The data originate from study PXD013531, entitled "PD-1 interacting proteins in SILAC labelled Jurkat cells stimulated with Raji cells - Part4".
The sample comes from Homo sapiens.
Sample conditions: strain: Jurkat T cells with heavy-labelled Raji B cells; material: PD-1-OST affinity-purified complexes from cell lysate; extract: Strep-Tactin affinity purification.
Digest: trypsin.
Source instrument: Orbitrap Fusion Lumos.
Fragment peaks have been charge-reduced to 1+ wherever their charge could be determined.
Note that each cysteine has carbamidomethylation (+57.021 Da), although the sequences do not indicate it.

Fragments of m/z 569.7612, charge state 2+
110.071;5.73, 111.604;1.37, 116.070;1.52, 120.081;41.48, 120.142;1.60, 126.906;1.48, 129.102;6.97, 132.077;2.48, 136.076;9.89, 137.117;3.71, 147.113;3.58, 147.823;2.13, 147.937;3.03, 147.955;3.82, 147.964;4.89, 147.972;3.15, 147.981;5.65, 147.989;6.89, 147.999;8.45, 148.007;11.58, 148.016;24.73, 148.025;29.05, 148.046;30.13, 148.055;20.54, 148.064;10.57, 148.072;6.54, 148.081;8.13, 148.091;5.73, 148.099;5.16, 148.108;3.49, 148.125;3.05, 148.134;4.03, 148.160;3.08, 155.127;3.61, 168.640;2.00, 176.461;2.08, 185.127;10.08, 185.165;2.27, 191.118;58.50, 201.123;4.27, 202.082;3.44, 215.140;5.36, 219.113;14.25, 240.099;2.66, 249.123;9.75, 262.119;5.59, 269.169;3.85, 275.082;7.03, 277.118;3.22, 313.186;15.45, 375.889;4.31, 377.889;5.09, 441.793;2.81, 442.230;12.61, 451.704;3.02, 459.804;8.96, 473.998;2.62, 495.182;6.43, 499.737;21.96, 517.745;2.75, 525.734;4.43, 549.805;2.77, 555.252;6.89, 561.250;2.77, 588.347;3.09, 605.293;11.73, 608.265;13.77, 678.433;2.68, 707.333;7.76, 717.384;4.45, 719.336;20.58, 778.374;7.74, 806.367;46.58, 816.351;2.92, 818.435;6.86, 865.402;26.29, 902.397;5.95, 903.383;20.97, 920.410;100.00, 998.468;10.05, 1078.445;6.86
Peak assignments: imm(F) 120.081, imm(Y) 136.076, y1 185.127, a2 191.118, int. NS 202.082, b2 219.113, int. FN 262.119, y2 313.186, y3 442.230, y7-H2O 2+ 451.704, y8-NH3 2+ 525.734, parent-NH3 2+ 561.250, y4 605.293, y5 719.336, y6 806.367, y7-H2O 902.397, y7-NH3 903.383, y7 920.410
Peptide call: AFNSNYEQR(+10)
Match confidence: 0.99
Mods: a heavy SILAC label on R9; Elemental formula: C42[13C]6H69N11[15N]4O17; Theoretical neutral mass: 1137.5079 Da; Bond coverage: 7 of 8; Source protein: Brefeldin A-inhibited guanine nucleotide-exchange protein 2 (ARFGEF2, Q9Y6D5); Observed mass: 1137.508 Da; Order not shown by the fragments: A1-F2